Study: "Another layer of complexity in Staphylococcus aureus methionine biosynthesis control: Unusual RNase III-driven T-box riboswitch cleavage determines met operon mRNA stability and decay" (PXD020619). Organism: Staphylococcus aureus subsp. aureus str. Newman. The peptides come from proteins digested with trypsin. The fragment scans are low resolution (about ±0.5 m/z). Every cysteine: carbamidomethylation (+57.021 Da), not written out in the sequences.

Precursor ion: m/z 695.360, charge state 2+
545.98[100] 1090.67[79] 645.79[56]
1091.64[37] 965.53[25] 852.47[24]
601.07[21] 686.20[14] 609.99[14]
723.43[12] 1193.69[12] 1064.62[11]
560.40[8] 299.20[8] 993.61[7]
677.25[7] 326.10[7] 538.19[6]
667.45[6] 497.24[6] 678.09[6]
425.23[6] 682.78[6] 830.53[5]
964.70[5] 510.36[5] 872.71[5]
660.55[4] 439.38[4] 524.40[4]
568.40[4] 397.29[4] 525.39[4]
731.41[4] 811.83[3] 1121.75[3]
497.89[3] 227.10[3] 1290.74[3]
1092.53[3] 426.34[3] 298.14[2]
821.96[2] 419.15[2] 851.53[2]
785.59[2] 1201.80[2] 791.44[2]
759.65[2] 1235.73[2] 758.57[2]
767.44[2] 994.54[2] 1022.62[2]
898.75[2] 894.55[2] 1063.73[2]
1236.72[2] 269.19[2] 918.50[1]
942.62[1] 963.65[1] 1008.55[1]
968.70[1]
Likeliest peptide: VPEVLEYYQNK[+8.0142]
Match probability: 99%
Molecular formula: C58[13C]6H96N12[15N]2O20; Calculated mass: 1388.7067 Da; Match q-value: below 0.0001; Protein: ATP-dependent DNA helicase PcrA (pcrA, P64318); Position in protein: 202-212; Measured neutral mass: 1388.705 Da; Order not fixed by the main ion series: none
Fragment annotation: y2 = 269.19, b3 = 326.10, b4 = 425.23, a5 = 510.36, y4 = 560.40, y10++ = 645.79, b6 = 667.45, precursor-H2O++ = 686.20, y5 = 723.43, b7 = 830.53, y6 = 852.47, y7 = 965.53, b8 = 993.61, b8 iso1 = 994.54, y8 = 1064.62, b9 = 1121.75, y9 = 1193.69, b10 = 1235.73, b10 iso1 = 1236.72, y10 = 1290.74